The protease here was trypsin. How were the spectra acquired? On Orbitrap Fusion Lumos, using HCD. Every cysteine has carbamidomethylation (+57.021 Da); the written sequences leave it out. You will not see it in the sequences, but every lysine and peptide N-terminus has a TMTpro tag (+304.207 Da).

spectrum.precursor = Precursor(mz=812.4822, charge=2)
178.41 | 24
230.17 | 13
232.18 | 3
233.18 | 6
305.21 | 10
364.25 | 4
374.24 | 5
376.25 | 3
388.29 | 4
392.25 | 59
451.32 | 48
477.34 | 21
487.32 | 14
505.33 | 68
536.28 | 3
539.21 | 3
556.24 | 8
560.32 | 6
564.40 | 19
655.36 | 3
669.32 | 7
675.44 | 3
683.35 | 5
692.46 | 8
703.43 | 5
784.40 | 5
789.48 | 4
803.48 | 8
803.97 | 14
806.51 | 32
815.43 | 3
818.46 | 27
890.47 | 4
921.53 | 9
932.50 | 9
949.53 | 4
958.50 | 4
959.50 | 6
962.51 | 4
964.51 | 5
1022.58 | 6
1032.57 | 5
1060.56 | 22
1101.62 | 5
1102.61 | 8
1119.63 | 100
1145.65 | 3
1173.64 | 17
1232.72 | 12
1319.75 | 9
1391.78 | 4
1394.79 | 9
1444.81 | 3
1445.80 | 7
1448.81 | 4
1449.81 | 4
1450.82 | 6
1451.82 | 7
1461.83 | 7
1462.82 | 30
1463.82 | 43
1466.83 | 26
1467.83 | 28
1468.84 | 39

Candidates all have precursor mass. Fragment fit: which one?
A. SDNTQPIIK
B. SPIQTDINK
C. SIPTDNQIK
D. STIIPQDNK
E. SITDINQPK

Answer: C

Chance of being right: 99%
Peak assignments: 1119.63 = y7, 505.33 = b2, 392.25 = b1, 451.32 = y1, 806.51 = y4, 818.46 = b5, 1060.56 = b7, 477.34 = a2, 564.40 = y2, 1173.64 = b8, 803.97 = precursor-NH3^2+, 487.32 = b2-H2O, 1232.72 = y8, 305.21 = intact tag, 932.50 = b6, 921.53 = y5, 803.48 = precursor-H2O^2+, 1102.61 = y7-NH3, 692.46 = y3, 556.24 = PTDNQ internal, 669.32 = PTDNQI internal, 1022.58 = y6, 560.32 = y7^2+, 1032.57 = a7, 703.43 = b4, 1101.62 = y7-H2O, 789.48 = y4-NH3, 364.25 = a1, 1145.65 = a8, 675.44 = y3-NH3